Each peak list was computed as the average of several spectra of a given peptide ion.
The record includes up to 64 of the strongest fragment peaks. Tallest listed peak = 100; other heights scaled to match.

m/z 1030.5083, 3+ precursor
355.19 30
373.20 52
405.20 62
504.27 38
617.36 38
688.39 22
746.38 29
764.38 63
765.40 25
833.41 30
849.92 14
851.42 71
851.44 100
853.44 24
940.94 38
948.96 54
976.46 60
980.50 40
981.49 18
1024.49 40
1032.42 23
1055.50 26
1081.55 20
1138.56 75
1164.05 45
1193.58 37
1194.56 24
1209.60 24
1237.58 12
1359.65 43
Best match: VSSVPFFSPSSAPTLNDFAGTEYALVTER
Estimated probability: 90%
Formula: C140H209N33O46; Theoretical neutral mass: 3088.5029 Da; Matched intensity: 71%; Bond coverage: 13 of 28
Fragment assignments: 355.19 [b4-H2O] | 373.20 [b4] | 405.20 [y3] | 504.27 [y4] | 617.36 [y5] | 688.39 [y6] | 746.38 [b7-H2O] | 764.38 [b7] | 765.40 [b7 M+1] | 833.41 [b8-H2O] | 849.92 [y15^2] | 851.44 [b8] | 948.96 [y17^2] | 980.50 [y8] | 981.49 [y8 M+1] | 1024.49 [precursor-H2O^3] | 1081.55 [y9] | 1138.56 [y10] | 1193.58 [b12] | 1194.56 [b12 M+1] | 1209.60 [y11]

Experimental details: In terms of species, the sample is from Zea mays. Spectra were acquired by CID fragmentation.